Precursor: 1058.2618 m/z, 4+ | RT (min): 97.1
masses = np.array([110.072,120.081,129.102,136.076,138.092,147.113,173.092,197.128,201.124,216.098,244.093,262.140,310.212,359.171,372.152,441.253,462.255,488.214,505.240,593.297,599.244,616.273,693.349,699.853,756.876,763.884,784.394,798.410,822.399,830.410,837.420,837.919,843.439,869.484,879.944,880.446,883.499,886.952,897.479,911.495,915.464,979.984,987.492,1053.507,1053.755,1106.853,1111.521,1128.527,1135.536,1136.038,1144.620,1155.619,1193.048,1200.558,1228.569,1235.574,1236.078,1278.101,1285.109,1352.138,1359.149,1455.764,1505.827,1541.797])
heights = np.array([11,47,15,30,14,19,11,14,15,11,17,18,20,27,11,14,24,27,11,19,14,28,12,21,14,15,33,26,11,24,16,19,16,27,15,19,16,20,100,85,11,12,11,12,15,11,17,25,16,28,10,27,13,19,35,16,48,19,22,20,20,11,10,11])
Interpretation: RALEEANLPFNEQFVAEGDYTYDSGLEALQHLM[Oxidation]SLDK
Confidence: 50%
Other contenders: RALEEANLP[Oxidation]FNEQFVAEGDYTYDSGLEALQHLMSLDK, probability 35%
Localization is not certain.
From protein: Catabolite control protein A (ccpA, P25144) | Species: Bacillus subtilis | Precursor neutral mass: 4229.018 Da
Assignments (first sequence): 110.072 [imm. H], 120.081 [imm. F], 129.102 [y1-H2O], 136.076 [imm. Y], 147.113 [y1], 262.140 [y2], 359.171 [int(PFN)], 372.152 [int(NEQ)], 462.255 [y4], 488.214 [int(PFNE)], 616.273 [int(PFNEQ)], 756.876 [b13++], 784.394 [b7], 830.410 [b14++], 869.484 [a8], 879.944 [b15++], 880.446 [b8-NH3], 897.479 [b8], 915.464 [b16++], 979.984 [b17++], 987.492 [y8], 1053.755 [p-H2O++++]

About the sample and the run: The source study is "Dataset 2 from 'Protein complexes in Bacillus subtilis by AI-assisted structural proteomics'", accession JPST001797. The sample was prepared from Bacillus subtilis subsp. subtilis str. 168. Whole-cell crosslinking mass spectrometry maps protein-protein interactions in Bacillus subtilis. Cells were crosslinked in suspension with the cleavable crosslinker DSSO, lysed, and this dataset covers the cell debris (insoluble) proteome, digested, enriched and fractionated by strong cation exchange and peptide size exclusion chromatography. Interactions were used to validate AlphaFold-Multimer structural models. Proteins were proteolysed with trypsin. MS instrument: Q Exactive HF.